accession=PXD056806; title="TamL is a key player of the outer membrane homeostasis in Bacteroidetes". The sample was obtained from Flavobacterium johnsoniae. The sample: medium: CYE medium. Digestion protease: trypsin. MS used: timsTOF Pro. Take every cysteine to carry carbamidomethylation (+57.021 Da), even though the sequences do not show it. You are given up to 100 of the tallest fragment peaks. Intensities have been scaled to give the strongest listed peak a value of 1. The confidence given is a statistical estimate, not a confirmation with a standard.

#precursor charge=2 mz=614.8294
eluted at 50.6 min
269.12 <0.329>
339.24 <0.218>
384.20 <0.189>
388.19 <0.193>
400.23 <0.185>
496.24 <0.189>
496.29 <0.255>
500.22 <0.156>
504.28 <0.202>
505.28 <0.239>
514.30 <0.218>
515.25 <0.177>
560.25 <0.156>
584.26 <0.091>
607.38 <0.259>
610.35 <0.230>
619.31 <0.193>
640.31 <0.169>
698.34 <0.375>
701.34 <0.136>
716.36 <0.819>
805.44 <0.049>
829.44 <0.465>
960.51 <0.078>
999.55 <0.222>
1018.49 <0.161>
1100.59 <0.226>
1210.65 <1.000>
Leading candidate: AGASIISTYFAK [90%]
Formula: C57H89N13O17
Monoisotopic mass: 1227.6499 Da
Error: -4.6 ppm
Backbone bonds with an ion: 3 of 11
Source protein: Delta-aminolevulinic acid dehydratase (BKM63_05840, A0A1J7CLH5)
Neutral mass: 1227.644 Da
Order not fixed by the main ion series: A1-G2, A3-I5, S7-K12
Matched peaks: y6 at 716.36 | y7 at 829.44 | y6-H2O at 698.34 | b4-H2O at 269.12 | y10 at 1100.59 | b5 at 400.23